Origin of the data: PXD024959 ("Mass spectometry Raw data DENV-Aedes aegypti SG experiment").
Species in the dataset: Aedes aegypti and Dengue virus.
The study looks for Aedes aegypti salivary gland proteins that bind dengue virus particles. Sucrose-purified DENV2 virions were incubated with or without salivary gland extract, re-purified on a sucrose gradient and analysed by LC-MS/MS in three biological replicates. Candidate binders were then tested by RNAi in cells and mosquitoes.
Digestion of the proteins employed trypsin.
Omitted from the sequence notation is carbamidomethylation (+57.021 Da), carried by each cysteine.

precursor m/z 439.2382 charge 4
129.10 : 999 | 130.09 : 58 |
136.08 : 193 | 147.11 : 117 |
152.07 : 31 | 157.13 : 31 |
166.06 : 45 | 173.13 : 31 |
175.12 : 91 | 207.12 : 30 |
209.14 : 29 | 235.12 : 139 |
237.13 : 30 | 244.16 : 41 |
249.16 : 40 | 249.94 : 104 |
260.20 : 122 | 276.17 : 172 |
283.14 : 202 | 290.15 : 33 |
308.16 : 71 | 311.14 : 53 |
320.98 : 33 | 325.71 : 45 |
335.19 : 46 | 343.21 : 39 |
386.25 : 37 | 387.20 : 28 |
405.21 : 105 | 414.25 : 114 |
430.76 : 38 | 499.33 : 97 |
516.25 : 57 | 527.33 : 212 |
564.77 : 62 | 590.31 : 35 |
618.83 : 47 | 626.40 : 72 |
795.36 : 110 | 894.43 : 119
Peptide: RSVALVPHVGM[Dioxidation]GLETR, 0.90
Precursor error: -3.9 ppm
Intensity explained: 36%
Bond coverage: 12 of 15
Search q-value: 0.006
Measured neutral mass: 1752.924 Da
Annotated peaks:
129.10 : 999 ? | 130.09 : 58 ? |
136.08 : 193 ? | 147.11 : 117 ? |
152.07 : 31 ? | 157.13 : 31 ? |
166.06 : 45 ? | 173.13 : 31 ? |
175.12 : 91 y1 | 207.12 : 30 ? |
209.14 : 29 ? | 235.12 : 139 ? |
237.13 : 30 ? | 244.16 : 41 ? |
249.16 : 40 ? | 249.94 : 104 ? |
260.20 : 122 ? | 276.17 : 172 y2 |
283.14 : 202 ? | 290.15 : 33 ? |
308.16 : 71 ? | 311.14 : 53 ? |
320.98 : 33 ? | 325.71 : 45 ? |
335.19 : 46 ? | 343.21 : 39 b3 |
386.25 : 37 a4 | 387.20 : 28 y3-H2O |
405.21 : 105 y3 | 414.25 : 114 b4 |
430.76 : 38 b8(2+) | 499.33 : 97 a5 |
516.25 : 57 y9(2+) | 527.33 : 212 b5 |
564.77 : 62 y10(2+) | 590.31 : 35 b11(2+) |
618.83 : 47 b12(2+) | 626.40 : 72 b6 |
795.36 : 110 y7 | 894.43 : 119 y8